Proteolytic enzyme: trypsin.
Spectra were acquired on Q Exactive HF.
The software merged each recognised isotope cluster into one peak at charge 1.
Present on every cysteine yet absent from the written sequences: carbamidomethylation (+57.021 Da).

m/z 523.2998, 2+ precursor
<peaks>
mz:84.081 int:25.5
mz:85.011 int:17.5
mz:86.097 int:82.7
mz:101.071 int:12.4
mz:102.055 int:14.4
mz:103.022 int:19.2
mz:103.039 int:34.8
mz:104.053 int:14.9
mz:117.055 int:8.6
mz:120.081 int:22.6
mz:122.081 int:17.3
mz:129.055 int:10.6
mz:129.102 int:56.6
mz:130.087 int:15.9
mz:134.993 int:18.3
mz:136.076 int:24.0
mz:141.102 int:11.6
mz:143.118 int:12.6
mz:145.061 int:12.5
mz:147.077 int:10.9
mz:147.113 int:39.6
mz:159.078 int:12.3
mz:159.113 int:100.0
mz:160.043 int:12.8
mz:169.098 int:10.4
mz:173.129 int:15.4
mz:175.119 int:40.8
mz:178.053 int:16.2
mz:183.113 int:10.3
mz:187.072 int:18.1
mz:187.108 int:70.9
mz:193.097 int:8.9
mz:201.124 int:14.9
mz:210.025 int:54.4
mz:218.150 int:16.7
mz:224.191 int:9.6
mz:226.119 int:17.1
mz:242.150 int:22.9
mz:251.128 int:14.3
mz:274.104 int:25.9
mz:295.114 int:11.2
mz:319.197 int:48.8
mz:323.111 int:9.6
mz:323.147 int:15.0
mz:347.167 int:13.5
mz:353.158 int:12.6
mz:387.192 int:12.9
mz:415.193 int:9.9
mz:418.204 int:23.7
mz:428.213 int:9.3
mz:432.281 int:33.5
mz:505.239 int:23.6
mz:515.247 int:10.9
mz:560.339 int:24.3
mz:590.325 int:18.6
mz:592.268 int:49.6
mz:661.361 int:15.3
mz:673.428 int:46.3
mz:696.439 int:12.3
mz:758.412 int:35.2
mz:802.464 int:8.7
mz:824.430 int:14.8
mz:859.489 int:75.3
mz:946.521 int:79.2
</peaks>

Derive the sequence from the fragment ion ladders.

The precursor, m/z 523.2998 with charge state 2+, has neutral mass 1044.585 Da.

y ions read from the C-terminal end; the starting point is water plus a proton (19.018):
y1 147.113: +128.095 = K
y2 218.150: +71.037 = A
y3 319.197: +101.047 = T
y4 432.281: +113.084 = L/I
y5 560.339: +128.058 = Q
y6 673.428: +113.089 = L/I
y7 802.464: +129.036 = E
y8 859.489: +57.025 = G
y9 946.521: +87.032 = S
Gap from the last y ion to MH+: 99.07 = V

Assigned peptide VSGELQITAK, theoretical mass 1044.582 Da. The masses do not tell L from I, so that choice is not read from the ladders.

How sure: very strong, 99%
Fragment assignments: {"147.113": "y1", "218.150": "y2", "319.197": "y3", "432.281": "y4", "560.339": "y5", "673.428": "y6", "802.464": "y7", "859.489": "y8", "946.521": "y9", "187.108": "b2", "129.102": "y1-H2O", "130.087": "y1-NH3", "201.124": "y2-NH3", "169.098": "b2-H2O", "226.119": "b3-H2O", "159.113": "a2", "145.061": "internal SG", "159.078": "internal GE-CO", "187.072": "internal GE", "242.150": "internal LQ", "274.104": "internal SGE", "428.213": "internal GELQ", "84.081": "imm K-NH3", "86.097": "imm L/I", "101.071": "imm Q", "102.055": "imm E"}